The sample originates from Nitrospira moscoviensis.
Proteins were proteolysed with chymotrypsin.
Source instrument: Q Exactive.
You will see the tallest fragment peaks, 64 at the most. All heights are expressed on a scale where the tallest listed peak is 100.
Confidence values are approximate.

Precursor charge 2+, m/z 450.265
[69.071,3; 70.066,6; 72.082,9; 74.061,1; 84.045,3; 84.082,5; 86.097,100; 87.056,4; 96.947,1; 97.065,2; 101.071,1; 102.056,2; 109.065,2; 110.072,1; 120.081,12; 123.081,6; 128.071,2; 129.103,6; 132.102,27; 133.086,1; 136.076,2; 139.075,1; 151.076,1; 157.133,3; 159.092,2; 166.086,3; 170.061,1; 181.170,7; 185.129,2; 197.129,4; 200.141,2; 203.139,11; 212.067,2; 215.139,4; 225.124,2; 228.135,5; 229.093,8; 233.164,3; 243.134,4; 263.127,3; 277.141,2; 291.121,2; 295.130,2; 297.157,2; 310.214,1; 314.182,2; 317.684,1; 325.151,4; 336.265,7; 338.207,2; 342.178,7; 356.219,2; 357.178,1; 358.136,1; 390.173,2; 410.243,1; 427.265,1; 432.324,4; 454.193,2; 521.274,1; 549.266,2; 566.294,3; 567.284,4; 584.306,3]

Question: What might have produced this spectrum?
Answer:
1. ELINNIAL (confidence 0.99)

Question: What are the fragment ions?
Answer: Imm-L/I (86.097), y1 (132.102), y2 (203.139), int(NN) (229.093), int(INN) (342.178), int(IN) (228.135), b2 (243.134), Imm-N (87.056), a2 (215.139), b5-NH3 (567.284), b5 (584.306), Imm-E-H2O (84.045), b5-H2O (566.294), b2-H2O (225.124), b3-H2O (338.207), b3 (356.219), a1 (102.056), int(IN-CO) (200.141), y2-H2O (185.129)

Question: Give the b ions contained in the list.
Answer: b2, b3 and b5.